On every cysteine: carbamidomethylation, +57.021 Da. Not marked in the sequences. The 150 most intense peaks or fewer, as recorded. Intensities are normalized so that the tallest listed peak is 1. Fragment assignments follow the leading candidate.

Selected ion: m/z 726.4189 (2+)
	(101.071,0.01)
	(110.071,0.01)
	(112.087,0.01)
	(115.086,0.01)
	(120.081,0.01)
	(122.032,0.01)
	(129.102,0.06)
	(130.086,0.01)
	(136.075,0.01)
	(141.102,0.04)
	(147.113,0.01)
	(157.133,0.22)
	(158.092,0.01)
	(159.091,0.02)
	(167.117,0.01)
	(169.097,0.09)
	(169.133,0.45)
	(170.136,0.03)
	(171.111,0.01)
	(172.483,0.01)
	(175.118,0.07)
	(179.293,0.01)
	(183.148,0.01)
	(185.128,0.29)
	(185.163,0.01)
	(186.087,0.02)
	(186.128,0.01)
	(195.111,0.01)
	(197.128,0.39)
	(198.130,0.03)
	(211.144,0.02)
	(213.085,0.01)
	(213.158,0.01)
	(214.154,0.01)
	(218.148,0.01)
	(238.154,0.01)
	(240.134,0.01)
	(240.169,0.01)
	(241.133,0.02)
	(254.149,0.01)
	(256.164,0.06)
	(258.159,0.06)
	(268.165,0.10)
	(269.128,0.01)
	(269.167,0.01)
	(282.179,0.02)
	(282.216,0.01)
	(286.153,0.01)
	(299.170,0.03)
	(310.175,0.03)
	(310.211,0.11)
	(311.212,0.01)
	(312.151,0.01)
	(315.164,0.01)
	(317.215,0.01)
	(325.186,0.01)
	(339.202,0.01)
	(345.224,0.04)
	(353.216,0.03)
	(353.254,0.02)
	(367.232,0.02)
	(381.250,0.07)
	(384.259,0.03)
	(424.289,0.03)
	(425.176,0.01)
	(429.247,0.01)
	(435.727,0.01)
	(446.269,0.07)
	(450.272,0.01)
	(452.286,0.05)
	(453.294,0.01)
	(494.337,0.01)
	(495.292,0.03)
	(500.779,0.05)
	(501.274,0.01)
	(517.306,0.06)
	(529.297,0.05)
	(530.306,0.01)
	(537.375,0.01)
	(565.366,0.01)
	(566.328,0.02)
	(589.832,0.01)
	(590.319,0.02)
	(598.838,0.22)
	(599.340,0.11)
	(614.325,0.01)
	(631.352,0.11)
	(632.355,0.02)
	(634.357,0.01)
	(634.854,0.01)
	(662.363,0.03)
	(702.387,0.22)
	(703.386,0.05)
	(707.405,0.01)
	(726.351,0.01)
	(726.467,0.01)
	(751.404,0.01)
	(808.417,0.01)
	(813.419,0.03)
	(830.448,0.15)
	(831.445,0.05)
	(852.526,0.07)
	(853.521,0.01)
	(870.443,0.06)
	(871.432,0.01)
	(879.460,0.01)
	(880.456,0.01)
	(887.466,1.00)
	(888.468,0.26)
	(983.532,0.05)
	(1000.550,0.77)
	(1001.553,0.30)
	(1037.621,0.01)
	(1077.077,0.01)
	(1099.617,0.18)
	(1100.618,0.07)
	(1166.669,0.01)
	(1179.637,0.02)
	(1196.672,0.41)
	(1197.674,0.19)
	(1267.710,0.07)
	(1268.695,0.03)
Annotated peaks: y1 175.118, y3 345.224, y4 446.269, y5 517.306, y6 631.352, y7 702.387, y8 830.448, y9 887.466, y10 1000.550, y10²⁺ 500.779, y11 1099.617, y12 1196.672, y12²⁺ 598.838, y13 1267.710, y13²⁺ 634.357, b2 185.128, b3 256.164, b4 353.216, b5 452.286, b6 565.366, y1-NH3 158.092, y4-NH3 429.247, y6-NH3 614.325, y8-NH3 813.419, y9-NH3 870.443, y9-NH3²⁺ 435.727, y10-NH3 983.532, y12-NH3 1179.637, y12-H2O²⁺ 589.832, b2-H2O 167.117, b3-H2O 238.154, a2 157.133, a5 424.289, a6 537.375, int AP-CO 141.102, int AP 169.097, int PV-CO 169.133, int LG 171.111, int VL-CO 185.163, int GQ 186.087, int PV 197.128, int VL 213.158, int APV 268.165, int LAP 282.179, int LGQ 299.170, int PVL 310.211, int PVLG 367.232, int LAPV 381.250, int PVLGQ 495.292, int PVLGQA 566.328, immonium Q 101.071, immonium R-NH3 112.087, int PV-CO isotope 170.136, int PV isotope 198.130, int APV isotope 269.167, int PVL isotope 311.212, y12²⁺ isotope 599.340, y6 isotope 632.355, y13²⁺ isotope 634.854, y7 isotope 703.386, y8 isotope 831.445, y9 isotope 888.468, y10 isotope 1001.553, y11 isotope 1100.618, y12 isotope 1197.674
Candidate: ALAPVLGQANATGLR
ID confidence: 99%
Modifications: none
Precursor mass error: -1.6 ppm
Explained intensity: 89%
Protein match: NDUFB6 (MEDL_17043, A0A8S3R5L2)
Residues: 107-121
Observed mass: 1450.823 Da

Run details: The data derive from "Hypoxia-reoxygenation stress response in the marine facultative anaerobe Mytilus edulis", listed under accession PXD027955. Organism(s): Mytilus edulis. Sample details: material: digestive gland mitochondria; extract: phosphoprotein enrichment; treatment: hypoxia-reoxygenation (10 min anoxia, 15 min reoxygenation). Digestion: trypsin. The instrument was Q Exactive.